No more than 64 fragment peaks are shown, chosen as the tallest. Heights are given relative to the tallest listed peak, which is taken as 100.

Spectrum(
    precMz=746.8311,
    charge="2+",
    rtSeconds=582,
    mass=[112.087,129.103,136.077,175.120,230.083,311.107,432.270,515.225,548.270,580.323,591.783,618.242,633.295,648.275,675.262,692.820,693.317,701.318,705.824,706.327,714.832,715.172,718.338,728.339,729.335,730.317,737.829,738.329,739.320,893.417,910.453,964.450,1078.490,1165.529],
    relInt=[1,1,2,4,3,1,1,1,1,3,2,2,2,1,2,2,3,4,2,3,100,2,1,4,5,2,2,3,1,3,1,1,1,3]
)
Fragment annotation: 175.120: y1; 432.270: y3; 910.453: y7; 548.270: y9^2; 591.783: y10^2; 311.107: b2; 893.417: y7-NH3; 964.450: y8-NH3; 1078.490: y9-NH3; 1165.529: y10-NH3; 714.832: precursor-CH4SO^2; 737.829: precursor-H2O^2; 738.329: precursor-NH3^2; 112.087: Imm-R-NH3; 136.077: Imm-Y
Sequences that fit: {"YM[Oxidation]SNAGYEETRR": "90%"}
Mass error: +4.3 ppm | Share of listed intensity explained: 74% | Bonds covered: 5 of 11 | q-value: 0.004 | From protein: Aspartate aminotransferase (SAMN02745219_03478, A0A1M6MMJ2) | Measured neutral mass: 1491.648 Da

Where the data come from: The specimen is from Desulfofundulus sp. TPOSR. Sample details: strain: TPOSR (DSM 110707); genome: GCF_011393055.1; material: cells; treatment: lactate (20 mM) as electron donor; time: mid-exponential phase. Digest: trypsin. How were the spectra acquired? On Orbitrap Exploris 480, using HCD.